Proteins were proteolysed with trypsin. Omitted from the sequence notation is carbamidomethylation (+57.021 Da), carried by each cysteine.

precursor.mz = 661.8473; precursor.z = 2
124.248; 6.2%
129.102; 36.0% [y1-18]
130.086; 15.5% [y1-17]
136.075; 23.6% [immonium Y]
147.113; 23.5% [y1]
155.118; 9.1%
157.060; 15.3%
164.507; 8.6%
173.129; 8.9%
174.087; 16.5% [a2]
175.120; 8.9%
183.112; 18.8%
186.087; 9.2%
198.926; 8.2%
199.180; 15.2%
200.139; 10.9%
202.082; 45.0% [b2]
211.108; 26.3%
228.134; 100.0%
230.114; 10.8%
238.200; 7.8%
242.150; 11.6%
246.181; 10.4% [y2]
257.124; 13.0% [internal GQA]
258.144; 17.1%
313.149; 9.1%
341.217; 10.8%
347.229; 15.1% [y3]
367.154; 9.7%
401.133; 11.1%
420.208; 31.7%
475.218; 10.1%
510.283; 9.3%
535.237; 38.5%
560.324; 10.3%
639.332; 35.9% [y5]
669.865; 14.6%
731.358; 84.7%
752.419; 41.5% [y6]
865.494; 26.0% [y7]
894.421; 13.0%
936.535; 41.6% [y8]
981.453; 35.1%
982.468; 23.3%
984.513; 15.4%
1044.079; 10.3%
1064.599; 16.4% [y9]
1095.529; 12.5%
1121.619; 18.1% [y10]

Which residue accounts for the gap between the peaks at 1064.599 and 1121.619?
For a gap of 57.020, the match is glycine (G), with residue mass 57.021.

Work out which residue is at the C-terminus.
Lysine (K)

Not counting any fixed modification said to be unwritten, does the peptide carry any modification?
No modifications to list.

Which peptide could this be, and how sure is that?
1. NSGQAILYETVK (90%)

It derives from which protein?
AP-1 complex subunit gamma-1 (APL4, Q12028), residues 313 to 324.

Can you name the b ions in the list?
b2.

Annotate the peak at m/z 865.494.
Ion: y7. m/z: 865.494. Corresponds to the last 7 residues (ILYETVK), charge 1+.